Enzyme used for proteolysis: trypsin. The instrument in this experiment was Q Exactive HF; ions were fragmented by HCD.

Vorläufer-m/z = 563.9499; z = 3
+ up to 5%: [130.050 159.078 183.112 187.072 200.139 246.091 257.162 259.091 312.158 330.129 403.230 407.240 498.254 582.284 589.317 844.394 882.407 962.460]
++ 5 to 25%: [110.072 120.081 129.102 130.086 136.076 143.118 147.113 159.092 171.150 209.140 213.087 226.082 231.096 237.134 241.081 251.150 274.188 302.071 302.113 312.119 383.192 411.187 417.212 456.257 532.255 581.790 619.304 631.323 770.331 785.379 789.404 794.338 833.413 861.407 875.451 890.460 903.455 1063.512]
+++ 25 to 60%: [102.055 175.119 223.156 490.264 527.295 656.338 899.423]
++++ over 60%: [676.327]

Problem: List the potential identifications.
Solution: EEAVVVTEPTHHWR
Est. probability: 0.99

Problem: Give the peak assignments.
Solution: {"102.055": "a(1)", "110.072": "Imm-H", "159.092": "Imm-W", "175.119": "y(1)", "231.096": "a(2)", "241.081": "b(2)-H2O", "259.091": "b(2)", "312.119": "b(3)-H2O", "330.129": "b(3)", "411.187": "b(4)-H2O", "417.212": "y(6)^2", "498.254": "y(3)", "532.255": "y(8)^2", "581.790": "y(9)^2", "631.323": "y(10)^2", "833.413": "y(6)", "962.460": "y(7)", "1063.512": "y(8)"}

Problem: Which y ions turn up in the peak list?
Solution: y1, y3, y6, y7, y8, y9 and y10.

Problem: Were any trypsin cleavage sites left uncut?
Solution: Count: 0.

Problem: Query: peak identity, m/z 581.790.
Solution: m/z 581.790 is y(9)^2: the last 9 residues (VTEPTHHWR), charge 2+.